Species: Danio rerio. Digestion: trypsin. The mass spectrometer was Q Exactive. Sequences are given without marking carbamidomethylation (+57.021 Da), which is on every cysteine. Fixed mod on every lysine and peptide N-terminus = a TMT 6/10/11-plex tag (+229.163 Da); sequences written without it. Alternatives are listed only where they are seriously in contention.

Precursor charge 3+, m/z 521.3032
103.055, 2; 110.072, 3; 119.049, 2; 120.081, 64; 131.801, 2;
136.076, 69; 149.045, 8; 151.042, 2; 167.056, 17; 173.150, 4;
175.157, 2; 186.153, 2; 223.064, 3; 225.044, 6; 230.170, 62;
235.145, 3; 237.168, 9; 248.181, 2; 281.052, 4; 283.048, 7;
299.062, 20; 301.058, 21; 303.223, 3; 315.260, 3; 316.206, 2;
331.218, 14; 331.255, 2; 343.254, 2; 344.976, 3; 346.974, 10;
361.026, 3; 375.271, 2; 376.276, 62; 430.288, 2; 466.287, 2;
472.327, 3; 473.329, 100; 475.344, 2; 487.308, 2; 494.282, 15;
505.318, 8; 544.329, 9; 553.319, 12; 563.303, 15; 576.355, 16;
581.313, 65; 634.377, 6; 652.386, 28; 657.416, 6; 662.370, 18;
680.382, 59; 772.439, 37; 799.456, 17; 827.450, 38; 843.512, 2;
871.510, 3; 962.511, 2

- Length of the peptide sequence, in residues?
  Peptide length = 9 residues.

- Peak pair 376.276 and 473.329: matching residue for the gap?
  gap=97.053; residue=proline (P); residue mass=97.053

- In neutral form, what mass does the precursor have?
  With 1.00728 as the proton mass, (m/z − 1.00728) × 3 = 1560.888 Da.

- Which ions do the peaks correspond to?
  {"120.081": "immonium F", "136.076": "immonium Y", "230.170": "whole tag", "237.168": "y2++", "303.223": "a1", "331.218": "b1", "376.276": "y1", "466.287": "a2", "473.329": "y2", "494.282": "b2", "553.319": "a3", "563.303": "b3-H2O", "581.313": "b3", "652.386": "a4", "662.370": "b4-H2O", "680.382": "b4", "799.456": "a5", "827.450": "b5"}

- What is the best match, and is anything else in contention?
  TYSVFYVPK
Match confidence: confident

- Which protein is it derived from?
  Filamin-A isoform X1 (flna, A0A8M3AYA1), residues 343 to 351.

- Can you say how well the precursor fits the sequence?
  Against the calculated m/z of 521.3059, the error is -5.1 ppm.

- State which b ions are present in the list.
  b1, b2, b3, b4 and b5.